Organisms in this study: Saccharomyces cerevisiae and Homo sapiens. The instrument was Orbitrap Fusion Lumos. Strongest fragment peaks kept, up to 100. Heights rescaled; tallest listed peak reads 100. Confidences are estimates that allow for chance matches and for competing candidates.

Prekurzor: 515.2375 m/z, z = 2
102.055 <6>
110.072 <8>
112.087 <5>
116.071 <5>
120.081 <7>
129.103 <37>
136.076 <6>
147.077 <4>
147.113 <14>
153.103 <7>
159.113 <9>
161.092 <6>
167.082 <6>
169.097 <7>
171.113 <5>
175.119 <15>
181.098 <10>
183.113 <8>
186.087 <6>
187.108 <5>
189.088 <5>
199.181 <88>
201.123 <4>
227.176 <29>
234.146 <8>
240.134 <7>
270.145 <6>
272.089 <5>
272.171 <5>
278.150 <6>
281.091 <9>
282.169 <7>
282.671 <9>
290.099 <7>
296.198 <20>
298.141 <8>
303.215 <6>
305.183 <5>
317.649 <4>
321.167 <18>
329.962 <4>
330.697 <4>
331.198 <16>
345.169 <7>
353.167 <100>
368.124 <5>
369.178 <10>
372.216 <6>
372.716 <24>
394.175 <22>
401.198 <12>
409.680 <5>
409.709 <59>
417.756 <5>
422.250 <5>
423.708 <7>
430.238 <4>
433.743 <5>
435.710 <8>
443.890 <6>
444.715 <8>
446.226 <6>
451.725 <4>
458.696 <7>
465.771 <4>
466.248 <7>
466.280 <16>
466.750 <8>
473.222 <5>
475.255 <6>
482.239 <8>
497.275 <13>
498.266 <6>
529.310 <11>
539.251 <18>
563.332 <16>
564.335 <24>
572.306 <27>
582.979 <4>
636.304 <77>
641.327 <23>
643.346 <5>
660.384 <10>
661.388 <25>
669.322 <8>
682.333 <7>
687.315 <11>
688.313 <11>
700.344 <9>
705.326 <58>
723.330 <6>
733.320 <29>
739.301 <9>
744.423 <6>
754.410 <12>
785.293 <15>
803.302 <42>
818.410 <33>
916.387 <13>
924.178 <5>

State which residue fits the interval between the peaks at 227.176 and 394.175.
For a gap of 166.999, the match is serine (S) with phosphorylation, with residue mass 166.998.

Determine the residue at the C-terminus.
K = lysine.

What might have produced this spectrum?
ILS[+79.9663]PSM[+15.9949]ASK
Chance of being right: 99%
Other possibilities: none in contention

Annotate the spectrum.
y1 +K (147.113); y2 +S (234.146); y3 +A (305.183); y5 +SM[+15.9949] (539.251); y6 +P (636.304); y7 +S[+79.9663] (803.302); y8 +L (916.387); y8^2 (458.696); b2 +IL (227.176); b3 +S[+79.9663] (394.175); y1-H2O (129.103); y5-CH4SO (475.255); y6-CH4SO (572.306); y7-H3PO4 (705.326); y7-CH4SO (739.301); y7-H2O (785.293); y7-H3PO4^2 (353.167); y8-H3PO4 (818.410); y8-H3PO4^2 (409.709); b3-H3PO4 (296.198); b4-H2O (473.222); a2 (199.181); p-H3PO4^2 (466.248); internal LS[+79.9663] (281.091)

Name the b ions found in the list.
b2 and b3.

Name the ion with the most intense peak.
Peak m/z 353.167 -> y7-H3PO4^2: the last 7 residues (SPSMASK), charge 2+ after loss of phosphoric acid.

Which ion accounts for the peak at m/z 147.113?
m/z 147.113 is identified as y1, representing the last residue (K), charge 1+.

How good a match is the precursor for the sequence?
Against the calculated m/z of 515.2380, the error is -0.9 ppm.